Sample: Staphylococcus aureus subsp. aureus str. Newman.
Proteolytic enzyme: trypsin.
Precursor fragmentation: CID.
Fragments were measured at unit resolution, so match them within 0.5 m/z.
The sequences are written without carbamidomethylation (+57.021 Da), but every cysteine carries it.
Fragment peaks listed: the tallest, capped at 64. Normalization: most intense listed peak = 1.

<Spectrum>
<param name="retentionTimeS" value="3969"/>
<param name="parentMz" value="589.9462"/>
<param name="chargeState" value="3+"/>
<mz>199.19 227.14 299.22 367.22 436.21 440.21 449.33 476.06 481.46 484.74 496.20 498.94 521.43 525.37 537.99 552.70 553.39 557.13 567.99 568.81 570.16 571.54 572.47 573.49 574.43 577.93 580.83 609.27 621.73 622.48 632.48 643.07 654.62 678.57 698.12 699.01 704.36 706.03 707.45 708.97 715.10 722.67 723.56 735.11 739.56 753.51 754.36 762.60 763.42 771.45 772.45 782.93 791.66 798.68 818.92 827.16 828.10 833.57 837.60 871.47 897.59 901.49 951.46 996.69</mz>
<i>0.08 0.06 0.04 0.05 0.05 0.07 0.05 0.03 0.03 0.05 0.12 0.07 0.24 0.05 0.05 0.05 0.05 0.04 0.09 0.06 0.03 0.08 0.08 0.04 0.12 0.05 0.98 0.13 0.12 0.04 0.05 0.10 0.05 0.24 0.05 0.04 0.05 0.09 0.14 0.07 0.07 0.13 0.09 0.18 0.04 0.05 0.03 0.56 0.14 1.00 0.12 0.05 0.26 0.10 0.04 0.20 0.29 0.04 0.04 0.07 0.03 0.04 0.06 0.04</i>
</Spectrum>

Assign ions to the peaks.
  496.20 y4
  871.47 y7 +VEM[Oxidation]
  436.21 y7^2+
  574.43 y9^2+ +FE
  707.45 y11^2+ +EH
  771.45 y12^2+ +Q
  828.10 y13^2+ +L
  227.14 b2 +LL
  897.59 b7
  449.33 b7^2+
  996.69 b8 +V
  498.94 b8^2+
  782.93 b12^2+
  762.60 y12-18^2+
  199.19 a2
  643.07 y10^2+ or y5

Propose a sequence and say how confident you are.
1. LLQEHFEVEM[Oxidation]YEGK (confidence 0.99)

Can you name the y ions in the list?
y4, y7, y9, y11, y12 and y13.

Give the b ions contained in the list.
b2, b7, b8 and b12.